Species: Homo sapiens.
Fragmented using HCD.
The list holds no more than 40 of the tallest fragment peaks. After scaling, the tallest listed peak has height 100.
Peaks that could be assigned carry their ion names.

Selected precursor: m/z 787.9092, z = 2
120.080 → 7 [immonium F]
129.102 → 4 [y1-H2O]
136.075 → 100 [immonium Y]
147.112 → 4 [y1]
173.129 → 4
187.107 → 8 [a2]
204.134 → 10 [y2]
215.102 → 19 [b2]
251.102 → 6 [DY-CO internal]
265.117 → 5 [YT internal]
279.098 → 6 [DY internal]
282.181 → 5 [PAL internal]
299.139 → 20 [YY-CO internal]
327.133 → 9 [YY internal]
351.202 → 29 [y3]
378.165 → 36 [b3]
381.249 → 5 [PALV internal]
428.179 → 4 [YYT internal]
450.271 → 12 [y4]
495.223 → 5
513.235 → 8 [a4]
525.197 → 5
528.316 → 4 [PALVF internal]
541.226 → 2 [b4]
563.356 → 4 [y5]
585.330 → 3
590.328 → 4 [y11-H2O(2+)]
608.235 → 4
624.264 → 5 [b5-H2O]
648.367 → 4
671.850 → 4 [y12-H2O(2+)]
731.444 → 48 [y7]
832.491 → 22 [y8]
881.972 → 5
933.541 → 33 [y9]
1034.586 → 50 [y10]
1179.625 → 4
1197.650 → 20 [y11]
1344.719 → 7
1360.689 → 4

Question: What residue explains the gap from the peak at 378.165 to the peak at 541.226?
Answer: The residue mass of tyrosine (Y) is 163.063, which matches the gap of 163.061.

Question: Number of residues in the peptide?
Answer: Its length is 14 residues.

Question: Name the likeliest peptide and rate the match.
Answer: VDYYTTTPALVFGK
ID confidence: confident

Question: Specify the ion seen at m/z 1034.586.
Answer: The m/z 1034.586 peak is y10, meaning the last 10 residues (TTTPALVFGK), charge 1+.

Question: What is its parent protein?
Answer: Matrin-3 (MATR3, P43243), residues 451 to 464.

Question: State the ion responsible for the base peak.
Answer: Ion immonium Y is the peak at m/z 136.075: the immonium ion of tyrosine.